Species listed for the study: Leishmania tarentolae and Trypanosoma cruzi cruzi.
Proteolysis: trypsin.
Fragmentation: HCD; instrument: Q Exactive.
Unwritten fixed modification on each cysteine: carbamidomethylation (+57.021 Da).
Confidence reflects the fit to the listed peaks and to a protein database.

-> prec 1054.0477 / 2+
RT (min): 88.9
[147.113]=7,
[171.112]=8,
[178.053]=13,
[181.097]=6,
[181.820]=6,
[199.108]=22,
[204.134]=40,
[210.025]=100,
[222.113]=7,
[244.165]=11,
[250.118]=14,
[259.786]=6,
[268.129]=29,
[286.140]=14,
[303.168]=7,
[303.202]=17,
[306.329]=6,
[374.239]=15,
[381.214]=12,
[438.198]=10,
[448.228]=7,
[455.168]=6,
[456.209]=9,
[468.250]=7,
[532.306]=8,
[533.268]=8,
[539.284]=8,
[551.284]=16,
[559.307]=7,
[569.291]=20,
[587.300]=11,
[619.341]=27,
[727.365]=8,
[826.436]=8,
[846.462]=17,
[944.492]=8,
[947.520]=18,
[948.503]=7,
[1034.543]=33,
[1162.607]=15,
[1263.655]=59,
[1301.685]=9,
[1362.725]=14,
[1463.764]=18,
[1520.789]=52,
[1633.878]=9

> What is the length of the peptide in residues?
Number of residues: 23.

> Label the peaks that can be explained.
147.113 -> y1 | 204.134 -> y2 | 303.202 -> y3 | 374.239 -> y4 | 532.306 -> y6 | 619.341 -> y7 | 846.462 -> y10 | 947.520 -> y11 | 1034.543 -> y12 | 1162.607 -> y13 | 1263.655 -> y14 | 1362.725 -> y15 | 1463.764 -> y16 | 1520.789 -> y17 | 1633.878 -> y18 | 286.140 -> b3 | 587.300 -> b6 | 268.129 -> b3-H2O | 456.209 -> b5-H2O | 569.291 -> b6-H2O | 727.365 -> b8-H2O | 826.436 -> b9-H2O | 559.307 -> a6 | 171.112 -> internal LG | 181.097 -> internal PT-H2O | 199.108 -> internal PT

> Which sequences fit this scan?
TSPTSLGTVTQSTGGISGTAVGK [very likely]

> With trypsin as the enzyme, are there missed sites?
There are none.

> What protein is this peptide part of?
Uncharacterized protein (LtaPh_1708400, A0A640KF08, Leishmania tarentolae), residues 66 to 88.

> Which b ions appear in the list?
b3 and b6.

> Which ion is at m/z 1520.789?
The peak at m/z 1520.789 is y17: the last 17 residues (GTVTQSTGGISGTAVGK), charge 1+.